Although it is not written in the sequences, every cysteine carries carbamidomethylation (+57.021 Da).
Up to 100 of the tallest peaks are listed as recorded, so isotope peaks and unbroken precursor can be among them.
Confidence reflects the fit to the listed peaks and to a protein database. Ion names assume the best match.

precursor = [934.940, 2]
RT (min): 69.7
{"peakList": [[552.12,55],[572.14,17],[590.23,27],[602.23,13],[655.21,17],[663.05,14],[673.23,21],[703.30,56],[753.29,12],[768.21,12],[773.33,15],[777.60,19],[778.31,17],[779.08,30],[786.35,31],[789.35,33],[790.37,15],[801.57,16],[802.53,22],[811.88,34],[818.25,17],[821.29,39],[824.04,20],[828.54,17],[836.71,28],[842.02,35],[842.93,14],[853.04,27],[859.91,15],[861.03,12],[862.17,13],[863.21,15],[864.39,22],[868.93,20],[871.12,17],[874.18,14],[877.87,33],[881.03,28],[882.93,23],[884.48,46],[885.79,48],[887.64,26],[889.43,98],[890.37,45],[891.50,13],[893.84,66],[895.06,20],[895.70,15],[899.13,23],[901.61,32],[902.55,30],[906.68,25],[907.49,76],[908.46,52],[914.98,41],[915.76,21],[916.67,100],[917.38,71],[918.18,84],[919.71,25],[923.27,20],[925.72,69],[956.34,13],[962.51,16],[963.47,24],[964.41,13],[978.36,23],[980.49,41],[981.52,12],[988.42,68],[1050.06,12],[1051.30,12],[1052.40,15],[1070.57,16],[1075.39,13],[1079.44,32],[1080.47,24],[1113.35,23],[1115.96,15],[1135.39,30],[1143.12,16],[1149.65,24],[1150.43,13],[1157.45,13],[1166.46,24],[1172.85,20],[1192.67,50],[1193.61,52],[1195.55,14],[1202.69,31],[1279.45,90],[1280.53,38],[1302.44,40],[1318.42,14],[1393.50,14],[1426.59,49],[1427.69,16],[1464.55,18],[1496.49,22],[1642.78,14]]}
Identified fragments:
  602.23 y5
  703.30 y6 +T
  889.43 y7 +W
  988.42 y8 +V
  1135.39 y9 +F
  1192.67 y10 +G
  1279.45 y11 +S
  1426.59 y12 +F
  821.29 y14^2 +SQ
  877.87 y15^2 +L
  590.23 b5
  980.49 b9
  1166.46 b10 +W
  864.39 b8-17
  962.51 b9-18
  963.47 b9-17
  925.72 parent-18^2
  890.37 y7+i
  964.41 b9-17+i
  981.52 b9+i
  1280.53 y11+i
  1427.69 y12+i
Proposed sequence: NLSQFSGFVWTDNPEK - almost certain, 99%
Modifications: none
Elemental formula: C85H121N21O27
Intensity explained: 30%
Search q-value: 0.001

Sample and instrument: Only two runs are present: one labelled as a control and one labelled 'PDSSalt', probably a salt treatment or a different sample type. Enzyme: trypsin. Dissociation method: CID. Fragments were measured at unit resolution, so match them within 0.5 m/z.